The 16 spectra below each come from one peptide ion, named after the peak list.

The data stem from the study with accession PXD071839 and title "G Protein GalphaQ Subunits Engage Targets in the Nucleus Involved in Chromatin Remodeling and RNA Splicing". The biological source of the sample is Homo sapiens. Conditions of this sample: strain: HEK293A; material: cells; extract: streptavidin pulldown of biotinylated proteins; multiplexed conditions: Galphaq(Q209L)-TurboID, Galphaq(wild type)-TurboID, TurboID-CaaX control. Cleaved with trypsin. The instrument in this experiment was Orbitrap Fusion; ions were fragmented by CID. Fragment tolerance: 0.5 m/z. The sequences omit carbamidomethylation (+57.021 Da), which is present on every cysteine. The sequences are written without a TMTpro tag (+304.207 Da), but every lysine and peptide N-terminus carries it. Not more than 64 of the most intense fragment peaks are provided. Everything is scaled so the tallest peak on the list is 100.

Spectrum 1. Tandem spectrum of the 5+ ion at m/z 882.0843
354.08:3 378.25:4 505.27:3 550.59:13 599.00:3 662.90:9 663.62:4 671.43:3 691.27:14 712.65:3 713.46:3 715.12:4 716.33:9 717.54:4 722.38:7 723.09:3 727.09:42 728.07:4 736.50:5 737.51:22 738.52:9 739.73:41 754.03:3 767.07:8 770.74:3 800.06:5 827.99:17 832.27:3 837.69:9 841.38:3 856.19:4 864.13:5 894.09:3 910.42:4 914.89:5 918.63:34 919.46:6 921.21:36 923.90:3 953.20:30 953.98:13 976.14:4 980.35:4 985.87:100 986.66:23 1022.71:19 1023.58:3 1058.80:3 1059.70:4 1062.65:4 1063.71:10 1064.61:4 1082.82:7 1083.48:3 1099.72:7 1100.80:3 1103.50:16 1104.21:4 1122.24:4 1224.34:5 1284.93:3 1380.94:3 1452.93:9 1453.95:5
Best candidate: KPPPAPQQPPPPPAPHPQQHPQQHPQNQAHGK, 0.90
Chemical formula: C180[13C]21H308N54[15N]6O51
Backbone bonds with an ion: 10 of 31
Residues the ladder does not order: P2-A5, P11-H16, P17-H20, P21-Q28, A29-K32
What each peak is: 716.33 -> y(4) | 837.69 -> y(12)^2 | 1380.94 -> y(22)^2 | 953.20 -> y(23)^3 | 985.87 -> y(24)^3 | 1103.50 -> y(27)^3 | 737.51 -> b(1) | 1099.72 -> b(5) | 550.59 -> b(5)^2 | 599.00 -> b(6)^2 | 662.90 -> b(7)^2 | 1452.93 -> b(8) | 727.09 -> b(8)^2 | 1122.24 -> b(16)^2 | 921.21 -> b(12)^2 or y(22)^3 | 738.52 -> b(1)+i | 1100.80 -> b(5)+i | 1453.95 -> b(8)+i

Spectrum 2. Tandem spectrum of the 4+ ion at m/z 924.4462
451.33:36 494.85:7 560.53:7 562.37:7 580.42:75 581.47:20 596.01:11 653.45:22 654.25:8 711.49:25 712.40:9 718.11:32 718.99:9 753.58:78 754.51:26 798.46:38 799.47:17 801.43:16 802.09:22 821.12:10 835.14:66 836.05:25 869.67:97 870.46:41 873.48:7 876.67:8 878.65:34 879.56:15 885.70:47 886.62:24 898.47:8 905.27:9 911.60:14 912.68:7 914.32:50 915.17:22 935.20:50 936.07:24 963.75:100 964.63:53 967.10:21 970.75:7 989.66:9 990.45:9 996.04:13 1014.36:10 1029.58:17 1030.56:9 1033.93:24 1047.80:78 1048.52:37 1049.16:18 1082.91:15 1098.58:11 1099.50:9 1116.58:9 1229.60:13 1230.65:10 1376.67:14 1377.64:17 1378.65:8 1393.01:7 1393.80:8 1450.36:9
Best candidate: NSMHVDMADEAYSIGPAPSQQSYLSMEK, 0.99
Chemical formula: C146[13C]14H250N36[15N]4O53S3
Backbone bonds with an ion: 17 of 27
Residues the ladder does not order: N1-V5, P16-A17, P18-Y23
What each peak is: 451.33 -> y(1) | 580.42 -> y(2) | 711.49 -> y(3) | 798.46 -> y(4) | 911.60 -> y(5) | 801.43 -> y(11)^2 | 885.70 -> y(13)^2 | 914.32 -> y(14)^2 | 970.75 -> y(15)^2 | 873.48 -> b(5) | 494.85 -> b(6)^2 | 560.53 -> b(7)^2 | 596.01 -> b(8)^2 | 653.45 -> b(9)^2 | 718.11 -> b(10)^2 | 753.58 -> b(11)^2 | 835.14 -> b(12)^2 | 878.65 -> b(13)^2 | 935.20 -> b(14)^2 | 963.75 -> b(15)^2 | 1047.80 -> b(17)^2 | 1393.01 -> b(23)^2 | 562.37 -> y(2)-H2O | 1014.36 -> y(16)^2 or y(25)-H2O^3 | 581.47 -> y(2)+i | 712.40 -> y(3)+i | 799.47 -> y(4)+i | 912.68 -> y(5)+i

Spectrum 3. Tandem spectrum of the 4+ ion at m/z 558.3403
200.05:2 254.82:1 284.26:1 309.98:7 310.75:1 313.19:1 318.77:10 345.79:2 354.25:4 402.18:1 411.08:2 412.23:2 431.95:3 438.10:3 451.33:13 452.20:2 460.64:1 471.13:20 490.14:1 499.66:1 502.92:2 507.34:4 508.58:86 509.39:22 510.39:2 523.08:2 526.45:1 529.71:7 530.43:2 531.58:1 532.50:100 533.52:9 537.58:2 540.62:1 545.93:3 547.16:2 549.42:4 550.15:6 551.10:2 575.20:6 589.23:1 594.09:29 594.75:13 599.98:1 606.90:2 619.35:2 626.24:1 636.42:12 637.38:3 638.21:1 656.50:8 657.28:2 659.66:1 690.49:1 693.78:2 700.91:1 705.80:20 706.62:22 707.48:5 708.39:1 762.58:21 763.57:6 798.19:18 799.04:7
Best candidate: KMQDTVVLAQGK, 0.99
Chemical formula: C80[13C]21H175N19[15N]6O27S
Backbone bonds with an ion: 6 of 11
Residues the ladder does not order: K1-V6
What each peak is: 451.33 -> y(1) | 508.58 -> y(2) | 636.42 -> y(3) | 318.77 -> y(3)^2 | 354.25 -> y(4)^2 | 656.50 -> b(6)^2 | 705.80 -> b(7)^2 | 762.58 -> b(8)^2 | 798.19 -> b(9)^2 | 619.35 -> y(3)-NH3 | 452.20 -> y(1)+i | 509.39 -> y(2)+i | 637.38 -> y(3)+i

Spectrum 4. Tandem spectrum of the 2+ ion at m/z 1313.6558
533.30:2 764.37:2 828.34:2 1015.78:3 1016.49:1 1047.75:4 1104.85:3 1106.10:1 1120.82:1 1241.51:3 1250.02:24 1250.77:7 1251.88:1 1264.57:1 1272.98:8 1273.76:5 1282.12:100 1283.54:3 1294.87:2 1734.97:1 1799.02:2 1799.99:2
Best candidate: LDSELKNM[Oxidation]QDM[Oxidation]VEDYR, 0.90
Chemical formula: C98[13C]14H182N24[15N]4O39S2
Backbone bonds with an ion: 4 of 15
Residues the ladder does not order: S3-K6, N7-D10, M11-R16
What each peak is: 828.34 -> y(6) | 1047.75 -> y(14)^2 | 1104.85 -> y(15)^2 | 533.30 -> b(2) | 1294.87 -> b(6) | 1799.02 -> b(10) | 1799.99 -> b(10)+i

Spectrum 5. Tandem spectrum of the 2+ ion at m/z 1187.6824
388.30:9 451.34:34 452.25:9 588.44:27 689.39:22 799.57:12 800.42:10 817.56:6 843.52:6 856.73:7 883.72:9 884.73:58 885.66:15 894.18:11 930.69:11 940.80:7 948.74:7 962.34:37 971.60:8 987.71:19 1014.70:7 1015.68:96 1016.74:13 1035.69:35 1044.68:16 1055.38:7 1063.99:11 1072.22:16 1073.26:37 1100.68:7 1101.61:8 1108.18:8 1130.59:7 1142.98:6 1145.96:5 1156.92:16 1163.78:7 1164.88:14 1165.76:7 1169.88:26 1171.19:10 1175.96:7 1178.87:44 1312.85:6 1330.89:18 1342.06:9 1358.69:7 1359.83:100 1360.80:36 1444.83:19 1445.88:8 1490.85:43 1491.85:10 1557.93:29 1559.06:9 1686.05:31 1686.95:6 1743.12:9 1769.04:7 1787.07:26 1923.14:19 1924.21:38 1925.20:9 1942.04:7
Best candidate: FKMPSMNIQTHK, 0.99
Chemical formula: C88[13C]21H179N21[15N]6O26S2
Backbone bonds with an ion: 9 of 11
Residues the ladder does not order: P4-M6
What each peak is: 451.34 -> y(1) | 588.44 -> y(2) | 689.39 -> y(3) | 817.56 -> y(4) | 930.69 -> y(5) | 1044.68 -> y(6) | 1359.83 -> y(9) | 1490.85 -> y(10) | 1923.14 -> y(11) | 962.34 -> y(11)^2 | 884.73 -> b(2) | 1015.68 -> b(3) | 1330.89 -> b(6) | 1444.83 -> b(7) | 1557.93 -> b(8) | 1686.05 -> b(9) | 843.52 -> b(9)^2 | 1787.07 -> b(10) | 894.18 -> b(10)^2 | 1924.21 -> b(11) | 799.57 -> y(4)-H2O | 1312.85 -> b(6)-H2O | 1769.04 -> b(10)-H2O | 856.73 -> a(2) | 987.71 -> a(3) | 1178.87 -> precursor-H2O^2 | 885.66 -> b(2)+i | 1016.74 -> b(3)+i | 1360.80 -> y(9)+i | 1445.88 -> b(7)+i | 1491.85 -> y(10)+i | 1559.06 -> b(8)+i | 1686.95 -> b(9)+i | 1925.20 -> b(11)+i

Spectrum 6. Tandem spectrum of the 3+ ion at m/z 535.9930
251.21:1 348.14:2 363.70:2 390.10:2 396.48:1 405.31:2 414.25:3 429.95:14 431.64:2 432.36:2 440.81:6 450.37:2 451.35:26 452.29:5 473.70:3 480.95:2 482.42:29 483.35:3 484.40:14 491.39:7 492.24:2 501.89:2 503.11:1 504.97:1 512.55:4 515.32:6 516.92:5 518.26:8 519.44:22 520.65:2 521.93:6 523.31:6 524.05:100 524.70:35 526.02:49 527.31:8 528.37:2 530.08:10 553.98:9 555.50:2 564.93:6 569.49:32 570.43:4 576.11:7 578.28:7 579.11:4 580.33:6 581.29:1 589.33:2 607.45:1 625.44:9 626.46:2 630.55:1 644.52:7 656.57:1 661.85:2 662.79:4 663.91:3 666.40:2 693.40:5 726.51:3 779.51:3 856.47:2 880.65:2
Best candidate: TFLLTTSSK, 0.90
Chemical formula: C61[13C]14H126N12[15N]4O21
Backbone bonds with an ion: 6 of 8
Residues the ladder does not order: T1-F2
What each peak is: 451.35 -> y(1) | 625.44 -> y(3) | 726.51 -> y(4) | 414.25 -> y(5)^2 | 527.31 -> y(7)^2 | 666.40 -> b(3) | 779.51 -> b(4) | 440.81 -> b(5)^2 | 491.39 -> b(6)^2 | 518.26 -> y(7)-H2O^2 | 482.42 -> b(6)-H2O^2 | 526.02 -> b(7)-H2O^2 | 569.49 -> b(8)-H2O^2 | 530.08 -> precursor-H2O^3 | 452.29 -> y(1)+i | 626.46 -> y(3)+i

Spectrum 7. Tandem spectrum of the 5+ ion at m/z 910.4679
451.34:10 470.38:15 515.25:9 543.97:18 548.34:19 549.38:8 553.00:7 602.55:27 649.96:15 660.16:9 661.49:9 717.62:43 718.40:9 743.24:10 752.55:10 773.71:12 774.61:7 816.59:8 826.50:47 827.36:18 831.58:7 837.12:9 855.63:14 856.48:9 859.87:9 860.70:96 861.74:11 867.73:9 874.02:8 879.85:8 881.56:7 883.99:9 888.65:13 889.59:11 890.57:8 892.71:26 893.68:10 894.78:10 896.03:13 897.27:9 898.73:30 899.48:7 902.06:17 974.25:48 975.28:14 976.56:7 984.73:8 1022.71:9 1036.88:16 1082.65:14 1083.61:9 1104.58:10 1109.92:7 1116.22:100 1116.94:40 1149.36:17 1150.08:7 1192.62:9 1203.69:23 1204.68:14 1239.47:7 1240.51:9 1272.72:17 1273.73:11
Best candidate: IELLTTEVPLALEEESPSEGCPSSEIPMEKEPGEGR, 0.90
Chemical formula: C183[13C]14H321N43[15N]4O70S2
Backbone bonds with an ion: 10 of 35
Residues the ladder does not order: I1-E7, P9-L12, P17-E19, G20-C21, P22-I26, P27-E31, P32-R36
What each peak is: 515.25 -> y(5) | 717.62 -> y(10)^2 | 974.25 -> y(15)^2 | 1082.65 -> y(17)^2 | 1239.47 -> y(20)^2 | 826.50 -> y(20)^3 | 855.63 -> y(21)^3 | 898.73 -> y(22)^3 | 984.73 -> y(24)^3 | 1116.22 -> y(28)^3 | 1104.58 -> b(7) | 553.00 -> b(7)^2 | 1203.69 -> b(8) | 1204.68 -> b(8)+i

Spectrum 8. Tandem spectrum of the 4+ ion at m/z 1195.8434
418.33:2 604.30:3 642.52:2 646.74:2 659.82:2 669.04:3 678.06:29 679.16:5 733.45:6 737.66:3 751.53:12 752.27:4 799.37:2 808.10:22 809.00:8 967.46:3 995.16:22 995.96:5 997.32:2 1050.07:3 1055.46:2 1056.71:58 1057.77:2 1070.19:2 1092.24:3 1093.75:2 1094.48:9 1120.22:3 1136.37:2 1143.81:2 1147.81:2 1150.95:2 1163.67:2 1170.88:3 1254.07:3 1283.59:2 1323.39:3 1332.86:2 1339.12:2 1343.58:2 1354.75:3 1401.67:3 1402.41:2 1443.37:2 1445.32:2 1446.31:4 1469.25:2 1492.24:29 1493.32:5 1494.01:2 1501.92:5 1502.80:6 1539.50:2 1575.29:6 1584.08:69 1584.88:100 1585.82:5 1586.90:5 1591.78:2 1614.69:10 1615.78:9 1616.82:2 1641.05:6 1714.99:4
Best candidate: LWESM[Oxidation]STQAFLPSPPLPSDMLTYTELVLDDQGQLVHMNR, 0.90
Chemical formula: C206[13C]7H332N50[15N]2O66S3
Backbone bonds with an ion: 10 of 38
Residues the ladder does not order: S4-M5, S6-Q8, P12-S13, P15-R39
What each peak is: 1443.37 -> y(25)^2 | 1492.24 -> y(26)^2 | 995.16 -> y(26)^3 | 1584.08 -> y(28)^2 | 418.33 -> b(1) | 604.30 -> b(2) | 733.45 -> b(3) | 967.46 -> b(5) | 1283.59 -> b(8) | 1354.75 -> b(9) | 678.06 -> b(9)^2 | 1501.92 -> b(10) | 1614.69 -> b(11) | 808.10 -> b(11)^2 | 751.53 -> b(10)^2 or y(6)-H2O | 1615.78 -> b(11)+i

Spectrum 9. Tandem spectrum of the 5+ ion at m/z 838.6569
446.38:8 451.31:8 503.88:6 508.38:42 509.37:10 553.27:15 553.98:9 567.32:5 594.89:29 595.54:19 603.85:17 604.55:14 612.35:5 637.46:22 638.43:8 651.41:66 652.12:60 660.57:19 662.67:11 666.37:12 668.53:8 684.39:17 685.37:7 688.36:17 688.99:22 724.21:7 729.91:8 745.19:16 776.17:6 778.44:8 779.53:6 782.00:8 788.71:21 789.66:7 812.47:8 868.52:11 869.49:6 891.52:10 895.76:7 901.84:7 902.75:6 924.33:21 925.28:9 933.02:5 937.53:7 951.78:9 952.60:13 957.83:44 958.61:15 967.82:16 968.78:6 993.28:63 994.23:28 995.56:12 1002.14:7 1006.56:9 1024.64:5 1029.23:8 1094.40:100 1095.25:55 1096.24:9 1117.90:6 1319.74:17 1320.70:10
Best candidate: GEETGIDVTLPTGEVTVPGVSGDVSLPEIATGGLEGK, 0.90
Chemical formula: C170[13C]14H304N40[15N]4O65
Backbone bonds with an ion: 13 of 36
Residues the ladder does not order: G1-G5, V8-L10, P11-V17, P18-V20, D23-V24, L26-L34
What each peak is: 451.31 -> y(1) | 508.38 -> y(2) | 637.46 -> y(3) | 745.19 -> y(12)^2 | 788.71 -> y(13)^2 | 895.76 -> y(15)^2 | 924.33 -> y(16)^2 | 967.82 -> y(17)^2 | 1094.40 -> y(20)^2 | 778.44 -> b(5) | 891.52 -> b(6) | 1006.56 -> b(7) | 1319.74 -> b(10) | 660.57 -> b(10)^2 | 509.37 -> y(2)+i | 638.43 -> y(3)+i | 1320.70 -> b(10)+i

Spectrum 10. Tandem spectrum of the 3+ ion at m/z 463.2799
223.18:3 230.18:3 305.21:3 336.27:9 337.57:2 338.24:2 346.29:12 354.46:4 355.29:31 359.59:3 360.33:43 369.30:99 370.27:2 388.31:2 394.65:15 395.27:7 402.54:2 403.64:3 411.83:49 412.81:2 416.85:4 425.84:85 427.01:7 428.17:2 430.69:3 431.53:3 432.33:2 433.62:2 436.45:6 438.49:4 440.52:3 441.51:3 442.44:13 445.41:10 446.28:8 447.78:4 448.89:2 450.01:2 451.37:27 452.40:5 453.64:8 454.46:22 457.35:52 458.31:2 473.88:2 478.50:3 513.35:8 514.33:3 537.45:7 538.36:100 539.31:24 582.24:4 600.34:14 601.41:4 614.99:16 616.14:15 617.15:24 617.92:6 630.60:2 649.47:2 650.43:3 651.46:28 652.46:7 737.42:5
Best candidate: HASHISK, 0.99
Chemical formula: C49[13C]14H104N14[15N]4O16
Backbone bonds with an ion: 6 of 6
Residues the ladder does not order: none
What each peak is: 451.37 -> y(1) | 538.36 -> y(2) | 651.46 -> y(3) | 394.65 -> y(4)^2 | 442.44 -> b(1) | 513.35 -> b(2) | 600.34 -> b(3) | 737.42 -> b(4) | 369.30 -> b(4)^2 | 425.84 -> b(5)^2 | 360.33 -> b(4)-H2O^2 | 457.35 -> precursor-H2O^3 | 452.40 -> y(1)+i | 514.33 -> b(2)+i | 539.31 -> y(2)+i | 601.41 -> b(3)+i | 652.46 -> y(3)+i

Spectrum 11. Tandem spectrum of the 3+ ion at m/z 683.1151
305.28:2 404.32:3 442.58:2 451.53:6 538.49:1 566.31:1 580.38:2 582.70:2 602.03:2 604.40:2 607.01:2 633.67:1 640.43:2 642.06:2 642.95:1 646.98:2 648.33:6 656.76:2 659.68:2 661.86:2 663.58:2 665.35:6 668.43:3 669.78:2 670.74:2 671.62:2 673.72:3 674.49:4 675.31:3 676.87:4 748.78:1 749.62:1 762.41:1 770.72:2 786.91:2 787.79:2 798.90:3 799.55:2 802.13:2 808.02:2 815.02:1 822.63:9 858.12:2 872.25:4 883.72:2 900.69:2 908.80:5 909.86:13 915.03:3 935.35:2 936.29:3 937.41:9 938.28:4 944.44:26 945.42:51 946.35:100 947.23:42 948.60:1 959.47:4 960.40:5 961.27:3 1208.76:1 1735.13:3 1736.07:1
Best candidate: VAKQEKK, 0.90
Chemical formula: C68[13C]28H167N15[15N]8O23
Backbone bonds with an ion: 3 of 6
Residues the ladder does not order: K3-K6
What each peak is: 451.53 -> y(1) | 786.91 -> y(5)^2 | 822.63 -> y(6)^2 | 404.32 -> b(1) | 798.90 -> b(6)^2

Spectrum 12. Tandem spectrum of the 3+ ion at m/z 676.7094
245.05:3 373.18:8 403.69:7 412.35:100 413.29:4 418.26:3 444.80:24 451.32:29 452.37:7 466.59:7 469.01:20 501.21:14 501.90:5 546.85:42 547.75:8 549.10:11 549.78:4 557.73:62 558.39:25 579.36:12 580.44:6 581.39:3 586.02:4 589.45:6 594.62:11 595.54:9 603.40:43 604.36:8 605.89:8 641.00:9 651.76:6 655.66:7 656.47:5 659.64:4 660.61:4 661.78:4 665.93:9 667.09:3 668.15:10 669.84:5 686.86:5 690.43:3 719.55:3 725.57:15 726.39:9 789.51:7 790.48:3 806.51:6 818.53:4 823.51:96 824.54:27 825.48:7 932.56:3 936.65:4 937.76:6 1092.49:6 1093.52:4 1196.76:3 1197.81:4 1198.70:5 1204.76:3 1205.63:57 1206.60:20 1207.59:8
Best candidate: LNSAQNCLPFQK, 0.99
Chemical formula: C77[13C]14H148N20[15N]4O25S
Backbone bonds with an ion: 8 of 11
Residues the ladder does not order: N2-A4, P9-F10
What each peak is: 451.32 -> y(1) | 579.36 -> y(2) | 823.51 -> y(4) | 412.35 -> y(4)^2 | 936.65 -> y(5) | 469.01 -> y(5)^2 | 549.10 -> y(6)^2 | 605.89 -> y(7)^2 | 669.84 -> y(8)^2 | 418.26 -> b(1) | 690.43 -> b(4) | 818.53 -> b(5) | 932.56 -> b(6) | 1092.49 -> b(7) | 546.85 -> b(7)^2 | 1205.63 -> b(8) | 603.40 -> b(8)^2 | 725.57 -> b(10)^2 | 789.51 -> b(11)^2 | 452.37 -> y(1)+i | 580.44 -> y(2)+i | 824.54 -> y(4)+i | 1093.52 -> b(7)+i | 1206.60 -> b(8)+i

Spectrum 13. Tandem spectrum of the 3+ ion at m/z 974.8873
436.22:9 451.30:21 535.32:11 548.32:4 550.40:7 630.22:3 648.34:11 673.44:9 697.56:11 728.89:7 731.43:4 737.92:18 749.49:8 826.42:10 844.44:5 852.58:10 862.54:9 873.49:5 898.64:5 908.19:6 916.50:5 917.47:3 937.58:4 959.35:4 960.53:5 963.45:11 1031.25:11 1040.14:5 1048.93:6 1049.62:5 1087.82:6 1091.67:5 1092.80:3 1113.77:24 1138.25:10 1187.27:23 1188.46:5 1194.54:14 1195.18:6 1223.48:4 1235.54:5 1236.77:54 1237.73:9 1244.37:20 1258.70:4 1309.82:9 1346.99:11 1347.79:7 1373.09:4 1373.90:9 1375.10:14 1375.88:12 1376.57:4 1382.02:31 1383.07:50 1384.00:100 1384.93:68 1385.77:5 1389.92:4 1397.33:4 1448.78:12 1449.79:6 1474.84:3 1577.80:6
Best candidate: MVLTLTQQNDESKEFVK, 0.99
Chemical formula: C111[13C]21H219N25[15N]6O39S
Backbone bonds with an ion: 15 of 16
Residues the ladder does not order: N9-D10
What each peak is: 451.30 -> y(1) | 550.40 -> y(2) | 697.56 -> y(3) | 826.42 -> y(4) | 1258.70 -> y(5) | 673.44 -> y(6)^2 | 1474.84 -> y(7) | 737.92 -> y(7)^2 | 852.58 -> y(9)^2 | 916.50 -> y(10)^2 | 1031.25 -> y(12)^2 | 1087.82 -> y(13)^2 | 1138.25 -> y(14)^2 | 1194.54 -> y(15)^2 | 1244.37 -> y(16)^2 | 436.22 -> b(1) | 535.32 -> b(2) | 648.34 -> b(3) | 749.49 -> b(4) | 862.54 -> b(5) | 963.45 -> b(6) | 1091.67 -> b(7) | 1448.78 -> b(10) | 1577.80 -> b(11) | 1113.77 -> b(14)^2 | 1187.27 -> b(15)^2 | 1236.77 -> b(16)^2 | 731.43 -> b(4)-H2O | 1040.14 -> b(13)-H2O^2 | 1092.80 -> b(7)+i | 1449.79 -> b(10)+i

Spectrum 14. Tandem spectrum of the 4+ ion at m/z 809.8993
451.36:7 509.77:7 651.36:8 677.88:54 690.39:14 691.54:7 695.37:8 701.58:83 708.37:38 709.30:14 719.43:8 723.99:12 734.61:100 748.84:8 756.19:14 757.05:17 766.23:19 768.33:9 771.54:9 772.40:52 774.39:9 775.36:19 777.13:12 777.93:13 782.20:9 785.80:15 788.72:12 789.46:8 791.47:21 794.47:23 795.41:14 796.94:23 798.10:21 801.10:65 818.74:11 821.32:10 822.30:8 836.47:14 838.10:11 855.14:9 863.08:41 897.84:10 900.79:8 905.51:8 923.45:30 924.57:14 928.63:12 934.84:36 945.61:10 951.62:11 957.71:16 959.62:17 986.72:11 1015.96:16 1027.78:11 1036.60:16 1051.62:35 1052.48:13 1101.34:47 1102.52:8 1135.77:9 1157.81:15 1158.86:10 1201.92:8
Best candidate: GATSAEPGSSNHTNMGNLAVLSQGNTSSSR, 0.90
Chemical formula: C123[13C]7H215N41[15N]2O51S
Backbone bonds with an ion: 9 of 29
Residues the ladder does not order: G1-E6, P7-N17, N25-R30
What each peak is: 651.36 -> y(6) | 708.37 -> y(7) | 836.47 -> y(8) | 923.45 -> y(9) | 1036.60 -> y(10) | 1135.77 -> y(11) | 821.32 -> b(6) | 959.62 -> b(17)^2 | 1015.96 -> b(18)^2 | 1051.62 -> b(19)^2 | 1101.34 -> b(20)^2 | 1157.81 -> b(21)^2 | 690.39 -> y(7)-H2O | 905.51 -> y(9)-H2O | 509.77 -> y(10)-H2O^2 | 691.54 -> y(7)-H2O+i | 709.30 -> y(7)+i | 924.57 -> y(9)+i

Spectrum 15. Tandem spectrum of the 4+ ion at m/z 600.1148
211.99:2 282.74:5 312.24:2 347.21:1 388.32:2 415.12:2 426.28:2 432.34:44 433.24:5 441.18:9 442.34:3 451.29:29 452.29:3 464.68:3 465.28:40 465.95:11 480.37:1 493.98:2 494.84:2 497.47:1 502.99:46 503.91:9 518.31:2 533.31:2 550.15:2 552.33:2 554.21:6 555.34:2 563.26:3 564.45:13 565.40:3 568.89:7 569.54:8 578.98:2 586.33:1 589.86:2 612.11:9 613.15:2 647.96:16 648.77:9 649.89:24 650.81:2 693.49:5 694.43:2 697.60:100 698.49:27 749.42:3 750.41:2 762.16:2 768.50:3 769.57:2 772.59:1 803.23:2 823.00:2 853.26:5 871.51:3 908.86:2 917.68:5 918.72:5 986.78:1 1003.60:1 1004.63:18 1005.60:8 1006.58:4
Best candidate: VESEIKVPDVELK, 0.99
Chemical formula: C90[13C]21H188N18[15N]6O32
Backbone bonds with an ion: 7 of 12
Residues the ladder does not order: V1-E4, P8-V10
What each peak is: 451.29 -> y(1) | 564.45 -> y(2) | 282.74 -> y(2)^2 | 693.49 -> y(3) | 1004.63 -> y(6) | 502.99 -> y(6)^2 | 768.50 -> y(8)^2 | 749.42 -> b(4) | 647.96 -> b(6)^2 | 697.60 -> b(7)^2 | 853.26 -> b(10)^2 | 917.68 -> b(11)^2 | 452.29 -> y(1)+i | 565.40 -> y(2)+i | 694.43 -> y(3)+i | 1005.60 -> y(6)+i

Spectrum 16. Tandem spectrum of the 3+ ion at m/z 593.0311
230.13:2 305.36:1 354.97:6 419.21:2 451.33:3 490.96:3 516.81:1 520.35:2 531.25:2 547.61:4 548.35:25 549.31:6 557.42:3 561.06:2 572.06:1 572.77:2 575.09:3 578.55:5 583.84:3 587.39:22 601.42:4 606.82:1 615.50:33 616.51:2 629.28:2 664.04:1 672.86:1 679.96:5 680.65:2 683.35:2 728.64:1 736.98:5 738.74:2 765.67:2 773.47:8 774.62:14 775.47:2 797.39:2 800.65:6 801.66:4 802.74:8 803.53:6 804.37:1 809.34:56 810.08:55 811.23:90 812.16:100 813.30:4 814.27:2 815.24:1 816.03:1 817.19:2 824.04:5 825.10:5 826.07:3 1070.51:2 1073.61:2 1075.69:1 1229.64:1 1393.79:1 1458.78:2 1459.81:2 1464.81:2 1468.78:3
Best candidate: NTYNKPK, 0.90
Chemical formula: C62[13C]21H136N14[15N]6O21
Backbone bonds with an ion: 6 of 6
Residues the ladder does not order: none
What each peak is: 451.33 -> y(1) | 548.35 -> y(2) | 490.96 -> y(3)^2 | 629.28 -> y(5)^2 | 679.96 -> y(6)^2 | 520.35 -> b(2) | 683.35 -> b(3) | 797.39 -> b(4) | 615.50 -> b(5)^2 | 587.39 -> precursor-H2O^3 | 549.31 -> y(2)+i